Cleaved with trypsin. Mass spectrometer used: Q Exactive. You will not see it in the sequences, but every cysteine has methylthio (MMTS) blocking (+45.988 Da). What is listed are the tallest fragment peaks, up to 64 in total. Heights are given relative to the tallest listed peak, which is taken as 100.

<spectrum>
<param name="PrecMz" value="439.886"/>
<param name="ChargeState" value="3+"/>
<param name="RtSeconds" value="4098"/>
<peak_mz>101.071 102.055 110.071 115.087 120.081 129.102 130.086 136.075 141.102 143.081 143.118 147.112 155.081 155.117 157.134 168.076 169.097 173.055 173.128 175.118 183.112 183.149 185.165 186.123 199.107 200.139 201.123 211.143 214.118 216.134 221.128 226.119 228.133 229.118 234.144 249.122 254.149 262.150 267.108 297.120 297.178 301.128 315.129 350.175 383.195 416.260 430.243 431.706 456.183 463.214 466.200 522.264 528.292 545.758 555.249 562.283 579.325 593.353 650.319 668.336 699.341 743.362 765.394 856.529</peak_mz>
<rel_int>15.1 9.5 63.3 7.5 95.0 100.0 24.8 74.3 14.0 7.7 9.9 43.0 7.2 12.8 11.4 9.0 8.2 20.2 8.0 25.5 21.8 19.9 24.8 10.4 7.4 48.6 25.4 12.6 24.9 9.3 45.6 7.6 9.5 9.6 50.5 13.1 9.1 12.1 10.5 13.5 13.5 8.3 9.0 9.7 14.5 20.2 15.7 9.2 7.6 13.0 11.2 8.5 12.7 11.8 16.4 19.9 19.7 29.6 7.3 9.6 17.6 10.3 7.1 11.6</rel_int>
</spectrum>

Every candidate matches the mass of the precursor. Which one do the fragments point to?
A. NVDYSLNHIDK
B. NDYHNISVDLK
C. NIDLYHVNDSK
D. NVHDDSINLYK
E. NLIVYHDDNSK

Answer: C (NIDLYHVNDSK). Compare the matched b and y ions: 2 for A, 1 for B, 9 for C, 3 for D and 5 for E.

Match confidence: confident, 99%
Peak annotations: 147.112 is y(1) | 234.144 is y(2) | 463.214 is y(4) | 562.283 is y(5) | 699.341 is y(6) | 350.175 is y(6)(2+) | 431.706 is y(7)(2+) | 545.758 is y(9)(2+) | 228.133 is b(2) | 129.102 is y(1)-H2O | 130.086 is y(1)-NH3 | 216.134 is y(2)-H2O | 200.139 is a(2) | 110.071 is Imm-H | 136.075 is Imm-Y